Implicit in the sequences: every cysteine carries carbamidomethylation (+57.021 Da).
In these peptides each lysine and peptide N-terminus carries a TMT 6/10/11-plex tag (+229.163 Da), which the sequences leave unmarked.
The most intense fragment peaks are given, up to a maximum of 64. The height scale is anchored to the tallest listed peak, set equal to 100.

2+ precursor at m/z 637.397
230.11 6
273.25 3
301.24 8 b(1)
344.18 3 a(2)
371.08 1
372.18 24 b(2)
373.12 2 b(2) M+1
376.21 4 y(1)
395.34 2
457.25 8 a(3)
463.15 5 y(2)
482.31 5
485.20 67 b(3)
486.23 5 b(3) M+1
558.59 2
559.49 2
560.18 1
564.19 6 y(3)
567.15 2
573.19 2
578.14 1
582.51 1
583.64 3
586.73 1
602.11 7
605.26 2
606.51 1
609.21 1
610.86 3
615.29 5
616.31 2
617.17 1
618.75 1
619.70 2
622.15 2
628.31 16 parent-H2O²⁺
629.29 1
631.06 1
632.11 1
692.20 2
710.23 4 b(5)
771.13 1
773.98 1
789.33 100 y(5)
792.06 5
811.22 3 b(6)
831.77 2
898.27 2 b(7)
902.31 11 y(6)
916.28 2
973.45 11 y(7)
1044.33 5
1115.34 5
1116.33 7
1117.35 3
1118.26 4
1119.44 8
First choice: AALPQTSK [0.99]
Mods: only the fixed ones | Monoisotopic mass: 1272.7807 Da | Explained intensity: 72% | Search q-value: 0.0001 | Observed mass: 1272.779 Da | Order not shown by the fragments: P4-Q5

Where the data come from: The biological source of the sample is Mus musculus. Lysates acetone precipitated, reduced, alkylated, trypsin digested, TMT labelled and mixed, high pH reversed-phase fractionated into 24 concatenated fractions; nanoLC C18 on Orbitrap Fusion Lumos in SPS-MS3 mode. Peptides were produced with trypsin as the protease. Method used for fragmentation: CID. Fragment masses are of low resolution, good to about 0.5 m/z.